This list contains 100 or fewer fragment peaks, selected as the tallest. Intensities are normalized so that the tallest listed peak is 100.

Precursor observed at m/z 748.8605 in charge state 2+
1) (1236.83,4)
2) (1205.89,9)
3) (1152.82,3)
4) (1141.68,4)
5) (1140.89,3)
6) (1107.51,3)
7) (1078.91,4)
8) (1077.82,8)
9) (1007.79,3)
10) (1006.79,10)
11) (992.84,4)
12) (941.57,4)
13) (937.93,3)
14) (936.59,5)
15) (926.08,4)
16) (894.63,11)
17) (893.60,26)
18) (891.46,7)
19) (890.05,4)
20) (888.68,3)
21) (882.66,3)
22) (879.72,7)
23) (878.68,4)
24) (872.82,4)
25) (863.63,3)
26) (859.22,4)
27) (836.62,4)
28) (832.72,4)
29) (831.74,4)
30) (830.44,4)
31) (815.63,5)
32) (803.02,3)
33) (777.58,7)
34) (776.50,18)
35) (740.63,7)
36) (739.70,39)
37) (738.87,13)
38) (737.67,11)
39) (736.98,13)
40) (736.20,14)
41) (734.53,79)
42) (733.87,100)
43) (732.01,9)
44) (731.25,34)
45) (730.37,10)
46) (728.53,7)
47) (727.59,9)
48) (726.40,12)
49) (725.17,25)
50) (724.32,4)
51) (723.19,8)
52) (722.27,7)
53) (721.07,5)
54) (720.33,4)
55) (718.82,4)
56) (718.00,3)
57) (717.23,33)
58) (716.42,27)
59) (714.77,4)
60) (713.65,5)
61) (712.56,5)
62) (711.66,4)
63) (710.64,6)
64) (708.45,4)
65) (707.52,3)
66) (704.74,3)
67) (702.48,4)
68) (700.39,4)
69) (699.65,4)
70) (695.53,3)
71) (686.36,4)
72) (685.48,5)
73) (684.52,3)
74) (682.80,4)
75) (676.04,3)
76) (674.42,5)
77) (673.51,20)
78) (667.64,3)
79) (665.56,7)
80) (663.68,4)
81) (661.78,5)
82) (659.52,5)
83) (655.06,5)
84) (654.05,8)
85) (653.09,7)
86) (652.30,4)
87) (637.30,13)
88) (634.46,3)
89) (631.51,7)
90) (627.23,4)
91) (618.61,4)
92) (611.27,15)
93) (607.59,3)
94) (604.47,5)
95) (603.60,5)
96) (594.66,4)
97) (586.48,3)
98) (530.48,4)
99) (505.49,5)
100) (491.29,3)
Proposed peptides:
1. YQQAIGM[Oxidation]ALDSQR (high)
Modifications: oxidation on M7
Formula: C62H101N19O22S
Theoretical neutral mass: 1495.7089 Da
Precursor error: -1.7 ppm
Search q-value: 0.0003
Residues whose order the peaks leave open: Y1-Q2, M7-A8, D10-R13
Fragment ions:
505.49	y4
586.48	b5-H2O
604.47	b5
618.61	y5
739.70	p-H2O(2+)
836.62	y7
879.72	b8
893.60	y8
894.63	y8 13C
992.84	b9
1006.79	y9
1007.79	y9 13C
1077.82	y10
1078.91	y10 13C
1205.89	y11

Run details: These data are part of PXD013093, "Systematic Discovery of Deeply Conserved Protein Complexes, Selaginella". The sample was obtained from Selaginella moellendorffii. Conditions of this sample: run type: fraction series; material: green tissue; extract: native protein extract, size exclusion chromatography; fraction: SEC fraction 20. The peptides result from digestion with trypsin. MS instrument: Orbitrap Fusion Lumos. Low-resolution MS/MS; allow 0.5 m/z on fragment masses.